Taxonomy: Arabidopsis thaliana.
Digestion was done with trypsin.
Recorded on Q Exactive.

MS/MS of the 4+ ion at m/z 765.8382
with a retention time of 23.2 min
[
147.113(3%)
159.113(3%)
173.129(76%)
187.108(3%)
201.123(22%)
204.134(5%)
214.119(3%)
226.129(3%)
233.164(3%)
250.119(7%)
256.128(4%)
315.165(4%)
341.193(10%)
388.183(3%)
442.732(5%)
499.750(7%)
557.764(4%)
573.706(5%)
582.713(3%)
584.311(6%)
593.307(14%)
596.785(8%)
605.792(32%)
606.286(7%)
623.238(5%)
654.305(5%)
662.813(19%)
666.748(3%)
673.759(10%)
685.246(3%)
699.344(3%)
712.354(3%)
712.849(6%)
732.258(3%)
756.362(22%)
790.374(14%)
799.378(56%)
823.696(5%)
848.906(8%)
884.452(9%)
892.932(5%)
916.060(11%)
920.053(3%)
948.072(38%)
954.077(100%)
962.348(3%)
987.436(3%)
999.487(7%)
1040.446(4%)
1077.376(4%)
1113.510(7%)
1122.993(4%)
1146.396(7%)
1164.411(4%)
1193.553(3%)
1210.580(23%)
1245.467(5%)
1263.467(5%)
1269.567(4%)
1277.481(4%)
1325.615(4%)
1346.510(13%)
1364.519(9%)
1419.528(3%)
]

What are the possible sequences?
TVNYDSHDETDSVSSVNPDNGKDKDHGK (98%)

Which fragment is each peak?
| m/z | ion |
|---|---|
| 147.113 | y1 |
| 173.129 | a2 |
| 187.108 | y2-NH3 |
| 201.123 | b2 |
| 204.134 | y2 |
| 214.119 | VN internal |
| 315.165 | b3 |
| 341.193 | y3 |
| 388.183 | SSVN internal |
| 442.732 | y8++ |
| 499.750 | y9++ |
| 584.311 | y5 |
| 596.785 | y11-H2O++ |
| 605.792 | y11++ |
| 654.305 | y12-NH3++ |
| 662.813 | y12++ |
| 673.759 | b12-H2O++ |
| 699.344 | y6 |
| 712.354 | y13++ |
| 712.849 | y13++ isotope |
| 790.374 | y15-H2O++ |
| 799.378 | y15++ |
| 848.906 | y16++ |
| 884.452 | y8 |
| 916.060 | y25+++ |
| 954.077 | y26+++ |
| 1113.510 | y10 |
| 1193.553 | y11-NH3 |
| 1210.580 | y11 |
| 1277.481 | b11 |
| 1346.510 | b12-H2O |
| 1364.519 | b12 |

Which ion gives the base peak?
m/z 954.077: y26+++, the last 26 residues (NYDSHDETDSVSSVNPDNGKDKDHGK), charge 3+.